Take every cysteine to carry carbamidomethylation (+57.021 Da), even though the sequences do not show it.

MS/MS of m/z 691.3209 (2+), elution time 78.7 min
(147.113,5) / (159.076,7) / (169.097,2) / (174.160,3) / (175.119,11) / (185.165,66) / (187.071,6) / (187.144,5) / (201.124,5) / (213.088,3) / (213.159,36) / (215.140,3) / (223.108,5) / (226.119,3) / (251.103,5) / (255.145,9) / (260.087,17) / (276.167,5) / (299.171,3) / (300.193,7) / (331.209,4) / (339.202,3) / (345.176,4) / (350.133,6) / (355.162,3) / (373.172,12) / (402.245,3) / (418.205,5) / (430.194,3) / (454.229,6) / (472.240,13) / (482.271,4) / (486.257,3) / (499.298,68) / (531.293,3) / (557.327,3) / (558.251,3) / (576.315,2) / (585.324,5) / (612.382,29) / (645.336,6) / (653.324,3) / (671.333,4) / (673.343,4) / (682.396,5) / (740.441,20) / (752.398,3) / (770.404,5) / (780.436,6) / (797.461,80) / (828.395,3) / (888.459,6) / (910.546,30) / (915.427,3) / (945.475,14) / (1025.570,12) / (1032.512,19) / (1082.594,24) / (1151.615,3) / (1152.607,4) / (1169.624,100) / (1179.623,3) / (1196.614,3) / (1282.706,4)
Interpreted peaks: 255.145 = y2 +HV, 418.205 = y3 +Y, 531.293 = y4 +L, 645.336 = y5 +N, 888.459 = y8 +GSV, 945.475 = y9 +G, 1032.512 = y10 +S, 187.071 = b2 +DA, 350.133 = b3 +Y, 159.076 = a2
Sequence: DAYSGGSVNLYHV [highly likely]
PTMs: none | Calculated monoisotopic mass: 1380.6310 Da | Precursor error: -2.7 ppm | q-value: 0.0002 | Species: Cricetulus griseus | Termini: one end was not made by the enzyme

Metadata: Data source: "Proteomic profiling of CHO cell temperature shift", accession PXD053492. This sample is of Cricetulus griseus origin. Experimental condition: strain: CHO-K1 (monoclonal antibody producing); material: cells; medium: SFM-II; treatment: 37 °C (no shift). Proteins were proteolysed with trypsin. Instrument: Orbitrap Eclipse, HCD.